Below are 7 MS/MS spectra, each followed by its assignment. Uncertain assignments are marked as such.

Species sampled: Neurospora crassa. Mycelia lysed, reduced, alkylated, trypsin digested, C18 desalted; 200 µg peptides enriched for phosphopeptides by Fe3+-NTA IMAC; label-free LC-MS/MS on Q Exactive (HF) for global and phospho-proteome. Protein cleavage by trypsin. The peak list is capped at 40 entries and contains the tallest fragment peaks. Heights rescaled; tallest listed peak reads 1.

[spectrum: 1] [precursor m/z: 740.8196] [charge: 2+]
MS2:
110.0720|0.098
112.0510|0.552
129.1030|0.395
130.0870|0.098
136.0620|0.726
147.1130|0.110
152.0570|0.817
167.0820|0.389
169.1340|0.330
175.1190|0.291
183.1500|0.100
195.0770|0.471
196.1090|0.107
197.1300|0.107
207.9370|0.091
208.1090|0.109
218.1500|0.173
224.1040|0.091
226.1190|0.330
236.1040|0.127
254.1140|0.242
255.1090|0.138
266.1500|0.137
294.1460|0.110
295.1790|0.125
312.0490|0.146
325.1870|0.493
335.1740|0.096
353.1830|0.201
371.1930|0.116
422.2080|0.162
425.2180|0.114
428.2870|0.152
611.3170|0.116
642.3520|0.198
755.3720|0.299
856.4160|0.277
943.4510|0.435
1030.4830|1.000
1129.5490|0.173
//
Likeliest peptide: SS[+79.9663]PVSSTGSSVSYR
Probability correct: 70%
Other candidates: S[+79.9663]SPVSSTGSSVSYR, 25%
Positional isomers that this scan does not fully resolve.
Protein match: GTP-binding protein EsdC (NCU03600, Q1K7S2)
Organism: Neurospora crassa
Fragment matches for the first candidate: 175.1190 is y(1); 254.1140 is b(3)-H3PO4; 353.1830 is b(4)-H3PO4; 371.1930 is internal-PVSS; 425.2180 is y(3); 611.3170 is y(5); 755.3720 is y(7); 856.4160 is y(8); 943.4510 is y(9); 1030.4830 is y(10); 1129.5490 is y(11)

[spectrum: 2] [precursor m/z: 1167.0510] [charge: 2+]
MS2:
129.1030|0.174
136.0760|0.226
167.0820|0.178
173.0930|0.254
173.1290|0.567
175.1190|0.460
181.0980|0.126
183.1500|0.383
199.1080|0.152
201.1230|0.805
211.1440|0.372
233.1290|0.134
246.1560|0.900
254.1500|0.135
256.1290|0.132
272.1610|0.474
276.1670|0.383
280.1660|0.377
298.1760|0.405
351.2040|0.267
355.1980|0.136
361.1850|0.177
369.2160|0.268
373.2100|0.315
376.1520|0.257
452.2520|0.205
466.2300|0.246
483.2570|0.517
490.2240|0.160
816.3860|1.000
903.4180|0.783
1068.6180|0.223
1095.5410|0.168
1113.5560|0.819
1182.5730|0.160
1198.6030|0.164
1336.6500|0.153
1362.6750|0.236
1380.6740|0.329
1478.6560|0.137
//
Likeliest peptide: SIATPLSANPTS[+79.9663]PISPTQEDAR
Probability correct: 98%
Mods: phosphorylation on S12
Intensity explained: 79%
Protein match: HTH CENPB-type domain-containing protein (NCU00392, Q7RYR8)
Organism: Neurospora crassa
Fragment matches: 173.0930 is internal-AT; 173.1290 is a(2); 175.1190 is y(1); 181.0980 is internal-TP-H2O; 183.1500 is internal-PL-CO; 199.1080 is internal-TP; 201.1230 is b(2); 211.1440 is internal-PL; 246.1560 is y(2); 254.1500 is b(3)-H2O; 272.1610 is b(3); 280.1660 is internal-PLS-H2O; 298.1760 is internal-PLS; 355.1980 is b(4)-H2O; 361.1850 is y(3); 369.2160 is internal-PLSA; 373.2100 is b(4); 452.2520 is b(5)-H2O; 483.2570 is internal-PLSAN; 490.2240 is y(4); 816.3860 is y(7); 903.4180 is y(8); 1095.5410 is y(10)-H2O; 1113.5560 is y(10); 1182.5730 is y(11)-H3PO4; 1380.6740 is y(13)-H3PO4; 1478.6560 is y(13)

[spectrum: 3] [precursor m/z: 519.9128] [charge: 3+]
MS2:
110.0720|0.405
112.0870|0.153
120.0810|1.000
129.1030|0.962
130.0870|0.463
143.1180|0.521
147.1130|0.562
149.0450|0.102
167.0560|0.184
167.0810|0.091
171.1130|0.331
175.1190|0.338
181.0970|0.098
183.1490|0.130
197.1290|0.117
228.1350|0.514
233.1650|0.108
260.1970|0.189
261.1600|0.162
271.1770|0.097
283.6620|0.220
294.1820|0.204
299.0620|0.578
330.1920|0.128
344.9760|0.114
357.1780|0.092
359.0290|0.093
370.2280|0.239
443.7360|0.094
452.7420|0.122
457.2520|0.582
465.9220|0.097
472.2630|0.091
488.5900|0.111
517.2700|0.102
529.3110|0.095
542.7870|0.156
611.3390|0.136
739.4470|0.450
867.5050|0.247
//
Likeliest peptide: RRPSS[+79.9663]M[+15.9949]PGTPTFK
Probability correct: 45%
Other candidates: RRPS[+79.9663]SM[+15.9949]PGTPTFK, 40%
Positional isomers that this scan does not fully resolve.
Protein match: CBM21 domain-containing protein (NCU08779, U9W3Q8)
Organism: Neurospora crassa
Fragment matches for the first candidate: 112.0870 is R-NH3 immonium; 120.0810 is F immonium; 129.1030 is y(1)-H2O; 130.0870 is y(1)-NH3; 147.1130 is y(1); 283.6620 is b(5)-H3PO4++; 294.1820 is y(2); 357.1780 is b(6)-H3PO4++

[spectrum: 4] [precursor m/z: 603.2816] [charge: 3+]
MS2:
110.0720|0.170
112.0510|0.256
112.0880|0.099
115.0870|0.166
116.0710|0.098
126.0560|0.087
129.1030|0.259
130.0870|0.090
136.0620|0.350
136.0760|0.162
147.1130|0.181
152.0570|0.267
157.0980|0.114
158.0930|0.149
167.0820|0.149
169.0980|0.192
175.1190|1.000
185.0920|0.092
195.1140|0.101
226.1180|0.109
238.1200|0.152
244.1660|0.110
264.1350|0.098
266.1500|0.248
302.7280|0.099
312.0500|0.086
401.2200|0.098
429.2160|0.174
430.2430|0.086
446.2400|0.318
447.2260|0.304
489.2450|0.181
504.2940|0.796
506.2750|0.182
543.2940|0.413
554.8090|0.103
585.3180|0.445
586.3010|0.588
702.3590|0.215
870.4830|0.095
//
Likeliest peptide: SRSPS[+79.9663]PLTAEGGSAAPSR
Probability correct: 25%
Other candidates: SRS[+79.9663]PSPLTAEGGSAAPSR, 20%; S[+79.9663]RSPSPLTAEGGSAAPSR, 5%; SRSPSPLT[+79.9663]AEGGSAAPSR, 5%
Positional isomers that this scan does not fully resolve.
Fragment matches for the first candidate: 112.0880 is R-NH3 immonium; 158.0930 is y(1)-NH3; 175.1190 is y(1); 430.2430 is y(4); 702.3590 is y(8)

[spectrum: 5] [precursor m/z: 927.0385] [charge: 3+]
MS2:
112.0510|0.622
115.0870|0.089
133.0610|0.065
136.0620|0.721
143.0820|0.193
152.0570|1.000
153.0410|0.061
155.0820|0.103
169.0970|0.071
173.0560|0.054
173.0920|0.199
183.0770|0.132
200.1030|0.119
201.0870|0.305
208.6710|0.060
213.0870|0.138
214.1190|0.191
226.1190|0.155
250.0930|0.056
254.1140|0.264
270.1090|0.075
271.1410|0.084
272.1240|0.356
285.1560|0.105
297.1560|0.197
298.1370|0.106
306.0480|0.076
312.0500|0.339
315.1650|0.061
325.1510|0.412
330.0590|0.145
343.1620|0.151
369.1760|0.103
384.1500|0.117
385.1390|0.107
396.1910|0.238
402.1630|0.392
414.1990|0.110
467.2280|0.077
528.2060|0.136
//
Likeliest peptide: EAAAAAQAGT[+79.9663]PTTSHSHQEINGS[+79.9663]PDGN
Probability correct: 30%
Other candidates: EAAAAAQAGTPTTS[+79.9663]HSHQEINGS[+79.9663]PDGN, 15%; EAAAAAQAGTPTTSHS[+79.9663]HQEINGS[+79.9663]PDGN, 10%; EAAAAAQAGTPT[+79.9663]TSHSHQEINGS[+79.9663]PDGN, 10%
Positional isomers that this scan does not fully resolve.
Fragment matches for the first candidate: 133.0610 is y(1); 173.0560 is y(2)-NH3; 173.0920 is a(2); 183.0770 is b(2)-H2O; 201.0870 is b(2); 214.1190 is internal-AAA; 254.1140 is b(3)-H2O; 270.1090 is internal-PDG; 271.1410 is internal-AAQ; 272.1240 is b(3); 285.1560 is internal-ING; 315.1650 is a(4); 325.1510 is b(4)-H2O; 343.1620 is b(4); 384.1500 is y(4)-H2O; 385.1390 is y(4)-NH3; 396.1910 is b(5)-H2O; 402.1630 is y(4); 414.1990 is b(5); 467.2280 is b(6)-H2O; 528.2060 is y(6)-H3PO4

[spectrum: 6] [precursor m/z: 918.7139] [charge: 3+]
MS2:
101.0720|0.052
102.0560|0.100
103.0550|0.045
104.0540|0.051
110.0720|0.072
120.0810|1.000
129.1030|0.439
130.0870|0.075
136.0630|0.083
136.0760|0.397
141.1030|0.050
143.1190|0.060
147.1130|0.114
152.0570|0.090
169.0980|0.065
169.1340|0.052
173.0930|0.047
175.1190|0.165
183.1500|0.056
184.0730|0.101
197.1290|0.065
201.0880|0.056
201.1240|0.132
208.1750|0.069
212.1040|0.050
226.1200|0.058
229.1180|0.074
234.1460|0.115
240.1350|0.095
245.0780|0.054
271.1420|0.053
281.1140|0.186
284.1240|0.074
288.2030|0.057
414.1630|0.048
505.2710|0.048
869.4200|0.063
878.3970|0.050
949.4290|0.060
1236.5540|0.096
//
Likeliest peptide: KLNGVAEDDEDAYFS[+79.9663]AAEEDRDSK
Probability correct: 70%
Other candidates: KLNGVAEDDEDAY[+79.9663]FSAAEEDRDSK, 15%
Positional isomers that this scan does not fully resolve.
Protein match: Peroxisomal ATPase PEX6 (pex-6, Q7SGP2)
Organism: Neurospora crassa
Fragment matches for the first candidate: 102.0560 is E immonium; 120.0810 is F immonium; 129.1030 is y(1)-H2O; 130.0870 is y(1)-NH3; 136.0760 is Y immonium; 147.1130 is y(1); 173.0930 is internal-AE-CO; 201.0880 is internal-AE; 234.1460 is y(2); 245.0780 is internal-ED; 271.1420 is internal-NGV; 505.2710 is y(4); 878.3970 is y(7); 949.4290 is y(8); 1236.5540 is y(11)-H3PO4

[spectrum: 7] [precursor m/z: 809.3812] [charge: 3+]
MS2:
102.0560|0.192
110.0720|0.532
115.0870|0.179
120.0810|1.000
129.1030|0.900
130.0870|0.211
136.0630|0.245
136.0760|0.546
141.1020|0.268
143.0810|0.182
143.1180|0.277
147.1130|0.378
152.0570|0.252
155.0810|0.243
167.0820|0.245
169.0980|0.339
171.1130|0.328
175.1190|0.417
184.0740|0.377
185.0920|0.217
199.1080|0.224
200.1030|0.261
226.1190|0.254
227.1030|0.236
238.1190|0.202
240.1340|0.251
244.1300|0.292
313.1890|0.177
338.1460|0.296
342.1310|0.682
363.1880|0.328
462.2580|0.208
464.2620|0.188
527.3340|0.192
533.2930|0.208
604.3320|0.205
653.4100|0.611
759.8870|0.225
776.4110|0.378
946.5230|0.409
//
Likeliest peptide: SMS[+79.9663]PSRGGDALAGAAAGITAAAVTDK
Probability correct: 45%
Other candidates: S[+79.9663]MSPSRGGDALAGAAAGITAAAVTDK, 35%; SMSPS[+79.9663]RGGDALAGAAAGITAAAVTDK, 10%
Positional isomers that this scan does not fully resolve.
Protein match: Dim2-associated protein 1 (dap-1, V5IMT0)
Organism: Neurospora crassa
Fragment matches for the first candidate: 129.1030 is y(1)-H2O; 130.0870 is y(1)-NH3; 147.1130 is y(1); 244.1300 is y(2)-H2O; 363.1880 is y(3); 462.2580 is y(4); 533.2930 is y(5); 604.3320 is y(6); 776.4110 is y(8); 946.5230 is y(10)